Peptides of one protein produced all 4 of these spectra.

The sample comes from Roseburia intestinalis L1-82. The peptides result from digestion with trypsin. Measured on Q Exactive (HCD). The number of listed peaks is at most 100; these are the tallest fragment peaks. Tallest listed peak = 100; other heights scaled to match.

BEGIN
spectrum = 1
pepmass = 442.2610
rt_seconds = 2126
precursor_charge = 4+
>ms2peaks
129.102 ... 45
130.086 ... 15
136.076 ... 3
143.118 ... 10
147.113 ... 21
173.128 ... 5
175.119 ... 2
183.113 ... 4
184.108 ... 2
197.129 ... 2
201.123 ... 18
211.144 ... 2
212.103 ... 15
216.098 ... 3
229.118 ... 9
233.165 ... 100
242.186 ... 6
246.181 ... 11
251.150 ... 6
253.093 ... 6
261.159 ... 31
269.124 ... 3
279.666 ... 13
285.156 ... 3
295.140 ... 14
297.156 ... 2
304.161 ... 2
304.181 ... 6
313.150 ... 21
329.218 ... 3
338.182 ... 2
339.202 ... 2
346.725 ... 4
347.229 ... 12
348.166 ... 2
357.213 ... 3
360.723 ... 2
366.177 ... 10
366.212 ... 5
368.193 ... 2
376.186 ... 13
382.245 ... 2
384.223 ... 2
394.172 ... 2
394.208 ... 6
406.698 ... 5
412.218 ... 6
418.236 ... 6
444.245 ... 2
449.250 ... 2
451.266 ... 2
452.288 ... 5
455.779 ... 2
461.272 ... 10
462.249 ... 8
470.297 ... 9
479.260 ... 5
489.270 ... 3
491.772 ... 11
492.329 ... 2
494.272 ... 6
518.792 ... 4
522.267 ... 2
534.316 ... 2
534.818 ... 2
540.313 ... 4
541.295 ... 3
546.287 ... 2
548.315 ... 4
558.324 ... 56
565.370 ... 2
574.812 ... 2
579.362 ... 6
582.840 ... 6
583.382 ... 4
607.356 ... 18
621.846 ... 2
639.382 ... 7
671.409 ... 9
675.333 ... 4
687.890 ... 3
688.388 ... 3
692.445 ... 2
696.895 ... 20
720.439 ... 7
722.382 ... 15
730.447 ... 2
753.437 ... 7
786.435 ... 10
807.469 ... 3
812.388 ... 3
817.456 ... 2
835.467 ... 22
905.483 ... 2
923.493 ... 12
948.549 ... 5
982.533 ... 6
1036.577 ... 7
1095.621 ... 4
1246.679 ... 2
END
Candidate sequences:
* IFLDLKLHDIPNTVK [0.99]
Ion assignments: 129.102 [y1-H2O], 130.086 [y1-NH3], 147.113 [y1], 173.128 [TV-CO internal], 183.113 [TV-H2O internal], 184.108 [PN-CO internal], 201.123 [TV internal], 211.144 [IP internal], 212.103 [PN internal], 216.098 [NT internal], 229.118 [LD internal], 233.165 [a2], 242.186 [LK internal], 246.181 [y2], 251.150 [LH internal], 253.093 [HD internal], 261.159 [b2], 279.666 [y5++], 295.140 [PNT-H2O internal], 313.150 [PNT internal], 329.218 [y3-H2O], 347.229 [y3], 357.213 [b6-NH3++], 366.177 [LHD internal], 376.186 [FLD internal], 412.218 [PNTV internal], 444.245 [y4-NH3], 461.272 [y4], 462.249 [y8++], 470.297 [LDLK internal], 479.260 [LHDI internal], 489.270 [b4], 492.329 [LKLH internal], 494.272 [KLHD internal], 518.792 [y9++], 540.313 [y5-H2O], 541.295 [y5-NH3], 548.315 [b9++], 558.324 [y5], 582.840 [y10++], 639.382 [y11++], 671.409 [y6], 687.890 [y12-H2O++], 688.388 [y12-NH3++], 696.895 [y12++], 730.447 [b6], 753.437 [y13++], 786.435 [y7], 905.483 [y8-H2O], 923.493 [y8], 1036.577 [y9], 1095.621 [b9]

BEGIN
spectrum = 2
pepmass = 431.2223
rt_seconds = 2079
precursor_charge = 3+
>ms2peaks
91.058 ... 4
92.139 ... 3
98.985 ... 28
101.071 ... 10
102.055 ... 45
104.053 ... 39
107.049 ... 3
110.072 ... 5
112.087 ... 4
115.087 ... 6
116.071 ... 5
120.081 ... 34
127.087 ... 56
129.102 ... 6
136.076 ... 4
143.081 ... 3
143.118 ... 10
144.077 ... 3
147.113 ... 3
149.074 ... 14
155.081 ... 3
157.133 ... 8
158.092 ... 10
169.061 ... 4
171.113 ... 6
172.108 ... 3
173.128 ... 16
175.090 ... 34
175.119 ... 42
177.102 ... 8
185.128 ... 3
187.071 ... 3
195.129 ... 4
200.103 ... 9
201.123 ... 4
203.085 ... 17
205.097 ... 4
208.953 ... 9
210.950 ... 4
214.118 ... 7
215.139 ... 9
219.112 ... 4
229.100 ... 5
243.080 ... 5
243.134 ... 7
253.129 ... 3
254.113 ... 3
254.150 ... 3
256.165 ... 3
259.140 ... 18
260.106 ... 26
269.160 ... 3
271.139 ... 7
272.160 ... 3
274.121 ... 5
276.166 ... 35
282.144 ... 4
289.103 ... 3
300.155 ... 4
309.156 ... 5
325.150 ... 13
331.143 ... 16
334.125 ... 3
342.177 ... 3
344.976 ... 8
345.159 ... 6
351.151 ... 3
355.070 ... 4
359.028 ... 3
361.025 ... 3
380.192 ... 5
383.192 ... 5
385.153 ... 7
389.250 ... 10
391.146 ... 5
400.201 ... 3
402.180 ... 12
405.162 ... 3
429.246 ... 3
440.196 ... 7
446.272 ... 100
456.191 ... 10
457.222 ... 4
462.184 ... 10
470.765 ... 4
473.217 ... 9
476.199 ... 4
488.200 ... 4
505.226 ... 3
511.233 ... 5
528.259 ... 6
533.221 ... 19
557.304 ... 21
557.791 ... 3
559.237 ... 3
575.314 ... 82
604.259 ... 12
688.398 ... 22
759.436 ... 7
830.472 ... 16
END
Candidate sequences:
* AMMQAAIEGLTR [0.99]
Ion assignments: 101.071 [imm. Q], 102.055 [imm. E], 104.053 [imm. M], 112.087 [imm. R-NH3], 115.087 [AA-CO internal], 143.081 [AA internal], 143.118 [GL-CO internal], 157.133 [AI-CO internal], 158.092 [y1-NH3], 169.061 [EG-H2O internal], 171.113 [GL internal], 172.108 [QA-CO internal], 175.090 [a2], 175.119 [y1], 185.128 [AI internal], 187.071 [EG internal], 195.129 [y3++], 200.103 [QA internal], 203.085 [b2], 215.139 [LT internal], 243.134 [IE internal], 254.150 [GLT-H2O internal], 256.165 [AAI internal], 259.140 [y2-NH3], 260.106 [MQ internal], 271.139 [QAA internal], 272.160 [GLT internal], 276.166 [y2], 282.144 [IEG-H2O internal], 300.155 [IEG internal], 331.143 [MQA internal], 334.125 [b3], 389.250 [y3], 391.146 [MMQ internal], 402.180 [MQAA internal], 429.246 [y4-NH3], 446.272 [y4], 462.184 [b4], 470.765 [y9-H2O++], 505.226 [a5], 533.221 [b5], 557.304 [y5-H2O], 575.314 [y5], 604.259 [b6], 688.398 [y6], 759.436 [y7], 830.472 [y8]

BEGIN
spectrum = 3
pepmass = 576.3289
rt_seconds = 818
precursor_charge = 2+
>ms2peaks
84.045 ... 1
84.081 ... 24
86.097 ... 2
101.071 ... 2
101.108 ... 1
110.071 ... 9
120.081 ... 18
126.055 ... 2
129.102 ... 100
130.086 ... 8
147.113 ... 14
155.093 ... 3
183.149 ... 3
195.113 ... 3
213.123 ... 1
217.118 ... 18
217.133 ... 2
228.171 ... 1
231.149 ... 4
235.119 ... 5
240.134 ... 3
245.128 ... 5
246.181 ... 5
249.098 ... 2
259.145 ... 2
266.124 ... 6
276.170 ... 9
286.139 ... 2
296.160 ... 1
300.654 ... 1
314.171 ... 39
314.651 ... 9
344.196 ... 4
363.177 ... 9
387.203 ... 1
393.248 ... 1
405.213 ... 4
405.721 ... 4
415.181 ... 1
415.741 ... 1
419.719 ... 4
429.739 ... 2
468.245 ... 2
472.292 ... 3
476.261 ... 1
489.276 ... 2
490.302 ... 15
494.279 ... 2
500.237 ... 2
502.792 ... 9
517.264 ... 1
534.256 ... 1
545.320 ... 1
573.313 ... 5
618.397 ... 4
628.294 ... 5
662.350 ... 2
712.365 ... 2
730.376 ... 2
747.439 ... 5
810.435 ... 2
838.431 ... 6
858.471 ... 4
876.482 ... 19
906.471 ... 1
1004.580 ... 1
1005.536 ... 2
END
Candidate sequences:
* FKEEKPFVK [0.99]
Ion assignments: 84.045 [imm. E-H2O], 84.081 [imm. K-NH3], 101.108 [imm. K], 120.081 [imm. F], 129.102 [y1-H2O], 130.086 [y1-NH3], 147.113 [y1], 228.171 [y2-H2O], 246.181 [y2], 259.145 [b2-NH3], 276.170 [b2], 344.196 [PFV internal], 387.203 [b3-H2O], 393.248 [y3], 405.213 [b3], 429.739 [y7-H2O++], 472.292 [y4-H2O], 490.302 [y4], 494.279 [y8-NH3++], 502.792 [y8++], 534.256 [b4], 618.397 [y5], 662.350 [b5], 747.439 [y6], 858.471 [y7-H2O], 876.482 [y7], 906.471 [b7], 1004.580 [y8], 1005.536 [b8]

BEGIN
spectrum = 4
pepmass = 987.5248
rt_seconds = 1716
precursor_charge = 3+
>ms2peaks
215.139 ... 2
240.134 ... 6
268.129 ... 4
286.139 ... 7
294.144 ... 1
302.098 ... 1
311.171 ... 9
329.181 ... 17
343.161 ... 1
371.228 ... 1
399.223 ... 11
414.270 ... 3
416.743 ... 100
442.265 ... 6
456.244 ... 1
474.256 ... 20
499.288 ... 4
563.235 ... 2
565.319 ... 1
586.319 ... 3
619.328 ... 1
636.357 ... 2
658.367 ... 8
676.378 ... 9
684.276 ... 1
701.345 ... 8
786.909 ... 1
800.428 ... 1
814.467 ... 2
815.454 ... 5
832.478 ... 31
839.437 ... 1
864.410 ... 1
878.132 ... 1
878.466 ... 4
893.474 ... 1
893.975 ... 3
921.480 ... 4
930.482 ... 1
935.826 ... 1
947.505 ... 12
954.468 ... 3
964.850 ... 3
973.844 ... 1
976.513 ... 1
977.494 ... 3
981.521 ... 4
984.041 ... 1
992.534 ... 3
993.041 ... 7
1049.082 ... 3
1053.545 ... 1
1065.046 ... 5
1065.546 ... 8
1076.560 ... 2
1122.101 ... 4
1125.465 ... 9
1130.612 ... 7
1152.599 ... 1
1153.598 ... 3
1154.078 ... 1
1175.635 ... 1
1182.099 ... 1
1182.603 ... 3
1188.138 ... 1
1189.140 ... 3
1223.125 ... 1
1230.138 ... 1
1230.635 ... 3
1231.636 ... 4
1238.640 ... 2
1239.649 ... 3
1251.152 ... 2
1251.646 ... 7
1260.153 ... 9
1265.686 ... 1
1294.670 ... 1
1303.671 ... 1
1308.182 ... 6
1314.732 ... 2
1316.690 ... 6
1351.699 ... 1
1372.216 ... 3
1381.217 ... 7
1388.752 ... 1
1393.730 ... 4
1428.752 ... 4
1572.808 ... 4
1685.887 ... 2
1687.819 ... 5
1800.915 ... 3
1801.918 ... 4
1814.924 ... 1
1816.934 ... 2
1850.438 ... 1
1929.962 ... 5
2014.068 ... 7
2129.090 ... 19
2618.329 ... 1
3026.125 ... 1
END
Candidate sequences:
* AKELGSDYIVVGRPITQADDPVAAYRR [0.99]
Ion assignments: 215.139 [IT internal], 302.098 [ADD internal], 311.171 [b3-H2O], 329.181 [b3], 371.228 [KEL internal], 414.270 [a4], 416.743 [y7++], 442.265 [b4], 474.256 [y8++], 499.288 [b5], 565.319 [y4], 586.319 [b6], 619.328 [y5-NH3], 636.357 [y5], 658.367 [PVAAYR internal], 701.345 [b7], 786.909 [y14++], 815.454 [y7-NH3], 832.478 [y7], 864.410 [b8], 878.132 [y24+++], 893.474 [y16++], 930.482 [y8-NH3], 947.505 [y8], 977.494 [b9], 981.521 [precursor-H2O+++], 992.534 [y18++], 993.041 [y18++ 13C], 1049.082 [y19++], 1065.046 [b20++], 1065.546 [b20++ 13C], 1076.560 [b10], 1122.101 [y20-NH3++], 1130.612 [y20++], 1175.635 [b11], 1223.125 [y22-NH3++], 1231.636 [y22++], 1251.152 [y23-H2O++], 1251.646 [y23-NH3++], 1260.153 [y23++], 1308.182 [y24-NH3++], 1316.690 [y24++], 1372.216 [y25-H2O++], 1381.217 [y25++], 1388.752 [b13], 1393.730 [b26++], 1572.808 [y14], 2014.068 [b19], 2129.090 [b20]

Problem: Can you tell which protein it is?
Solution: Orotidine 5'-phosphate decarboxylase (pyrF, C7GD17).

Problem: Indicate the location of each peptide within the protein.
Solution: FKEEKPFVK (24-32), IFLDLKLHDIPNTVK (56-70), AMMQAAIEGLTR (93-104), AKELGSDYIVVGRPITQADDPVAAYRR (199-225).

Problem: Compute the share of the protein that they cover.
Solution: Residues covered: 63; residues in the protein: 232; coverage: 27%.